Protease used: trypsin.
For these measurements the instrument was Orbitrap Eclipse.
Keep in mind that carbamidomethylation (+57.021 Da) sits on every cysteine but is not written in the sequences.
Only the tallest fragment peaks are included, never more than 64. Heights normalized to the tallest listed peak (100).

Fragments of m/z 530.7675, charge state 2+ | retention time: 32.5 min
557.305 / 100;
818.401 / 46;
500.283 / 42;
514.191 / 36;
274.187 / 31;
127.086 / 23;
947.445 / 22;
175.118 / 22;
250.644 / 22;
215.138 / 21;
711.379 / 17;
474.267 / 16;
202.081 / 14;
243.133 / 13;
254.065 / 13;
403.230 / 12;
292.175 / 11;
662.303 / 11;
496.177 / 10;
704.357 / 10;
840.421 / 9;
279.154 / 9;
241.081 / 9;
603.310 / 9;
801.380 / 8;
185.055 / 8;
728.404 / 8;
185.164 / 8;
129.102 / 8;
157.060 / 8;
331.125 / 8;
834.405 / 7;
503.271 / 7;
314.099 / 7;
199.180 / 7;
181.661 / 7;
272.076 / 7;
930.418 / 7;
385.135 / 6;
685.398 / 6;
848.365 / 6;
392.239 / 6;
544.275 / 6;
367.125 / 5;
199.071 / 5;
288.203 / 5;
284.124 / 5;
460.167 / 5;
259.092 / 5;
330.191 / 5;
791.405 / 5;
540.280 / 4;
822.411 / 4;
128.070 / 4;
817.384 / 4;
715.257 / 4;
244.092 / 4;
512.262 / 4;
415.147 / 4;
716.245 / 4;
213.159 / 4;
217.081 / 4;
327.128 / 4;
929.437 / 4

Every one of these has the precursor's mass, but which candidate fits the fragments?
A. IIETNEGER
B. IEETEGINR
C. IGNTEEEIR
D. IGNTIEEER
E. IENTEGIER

E, which is IENTEGIER.

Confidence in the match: 0.99
Annotation: y7 818.401; y8 947.445; y1 175.118; a2 215.138; y4 474.267; b2 243.133; y6 704.357; y5 603.310; y7-NH3 801.380; y8-NH3 930.418; y8-H2O 929.437